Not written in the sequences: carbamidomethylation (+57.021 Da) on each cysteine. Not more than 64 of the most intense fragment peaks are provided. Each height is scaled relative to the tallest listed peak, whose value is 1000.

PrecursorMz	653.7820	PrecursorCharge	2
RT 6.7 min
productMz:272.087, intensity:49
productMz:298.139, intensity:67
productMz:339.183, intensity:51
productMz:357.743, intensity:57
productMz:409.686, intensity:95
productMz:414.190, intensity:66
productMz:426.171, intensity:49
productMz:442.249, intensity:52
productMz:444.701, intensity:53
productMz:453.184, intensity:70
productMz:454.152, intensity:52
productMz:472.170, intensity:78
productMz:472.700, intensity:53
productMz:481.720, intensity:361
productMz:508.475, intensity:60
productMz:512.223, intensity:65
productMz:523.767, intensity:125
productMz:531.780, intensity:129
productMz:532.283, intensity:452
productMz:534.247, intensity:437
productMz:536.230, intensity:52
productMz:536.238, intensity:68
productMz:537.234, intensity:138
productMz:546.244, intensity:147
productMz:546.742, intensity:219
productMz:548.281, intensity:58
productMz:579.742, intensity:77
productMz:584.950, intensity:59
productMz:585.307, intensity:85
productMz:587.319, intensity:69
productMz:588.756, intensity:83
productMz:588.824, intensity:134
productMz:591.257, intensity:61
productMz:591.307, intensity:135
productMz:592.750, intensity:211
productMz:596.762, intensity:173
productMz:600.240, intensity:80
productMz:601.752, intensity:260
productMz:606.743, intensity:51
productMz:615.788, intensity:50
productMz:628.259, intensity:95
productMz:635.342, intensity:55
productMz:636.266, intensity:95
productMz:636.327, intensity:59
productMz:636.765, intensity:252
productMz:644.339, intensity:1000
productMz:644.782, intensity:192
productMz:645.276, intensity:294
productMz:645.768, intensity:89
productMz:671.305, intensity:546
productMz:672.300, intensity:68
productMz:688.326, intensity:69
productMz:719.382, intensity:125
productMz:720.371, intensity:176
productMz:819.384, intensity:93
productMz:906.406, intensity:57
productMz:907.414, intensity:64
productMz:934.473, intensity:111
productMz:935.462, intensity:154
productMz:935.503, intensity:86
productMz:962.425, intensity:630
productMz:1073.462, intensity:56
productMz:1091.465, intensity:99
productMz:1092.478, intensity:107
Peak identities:
- y4, 534.247
- y5 +H, 671.305
- y6^2 +F, 409.686
- y8 +GS, 962.425
- y8^2, 481.720
- y9 +E, 1091.465
- y9^2, 546.244
- y10^2 +T, 596.762
- b6, 636.266
- y7-17^2, 444.701
- y9-18, 1073.462
- y9-18^2, 537.234
- b5-17, 472.170
- p-18^2, 644.782
- p-17^2, 645.276
Peptide: NTEGSFHCQAR
Posterior probability: 99%
Other candidates: none in contention
PTMs: only the fixed ones; Theoretical neutral mass: 1305.5520 Da; Cleavages seen: 6 of 10; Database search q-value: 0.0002; Measured neutral mass: 1305.549 Da

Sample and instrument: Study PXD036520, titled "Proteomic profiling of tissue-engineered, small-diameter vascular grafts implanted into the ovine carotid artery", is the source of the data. organism=Ovis aries. Proteins were digested with trypsin. Tandem mass spectra were obtained on timsTOF Pro.